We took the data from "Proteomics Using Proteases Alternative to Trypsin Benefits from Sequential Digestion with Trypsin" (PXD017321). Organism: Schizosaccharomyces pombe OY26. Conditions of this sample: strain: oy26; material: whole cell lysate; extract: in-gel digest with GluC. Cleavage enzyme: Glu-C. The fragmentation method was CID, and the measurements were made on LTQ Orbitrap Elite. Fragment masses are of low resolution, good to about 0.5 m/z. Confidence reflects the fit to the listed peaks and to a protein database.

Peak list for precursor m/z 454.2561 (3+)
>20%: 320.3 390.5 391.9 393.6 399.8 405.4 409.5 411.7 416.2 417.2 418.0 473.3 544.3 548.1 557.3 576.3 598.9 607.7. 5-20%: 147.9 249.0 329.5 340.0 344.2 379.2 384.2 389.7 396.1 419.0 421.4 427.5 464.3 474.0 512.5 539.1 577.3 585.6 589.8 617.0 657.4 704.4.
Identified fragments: 147.9: y1; 249.0: y2; 576.3: y5; 704.4: y6; 409.5: y7++; 473.3: y8++; 416.2: b4; 544.3: b5; 657.4: b6; 329.5: b6++; 393.6: b7++; 557.3: b10++; 607.7: b11++; 405.4: b11+++; 464.3: y8-H2O++; 384.2: b7-H2O++; 512.5: b9-H2O++; 320.3: y3 or b6-H2O++; 417.2: b4 isotope
Plausible peptides:
* RSGDKLKKQATE, 0.99
Modified residues: none
Precursor error: -0.4 ppm
Explained intensity: 60%
Bonds covered: 6 of 11
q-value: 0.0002
From protein: Reticulon-like protein 1 (rtn1, P53694)
Position in protein: 289-300
Species: Schizosaccharomyces pombe
Precursor neutral mass: 1359.746 Da
Residues whose order the peaks leave open: R1-D4, K8-A10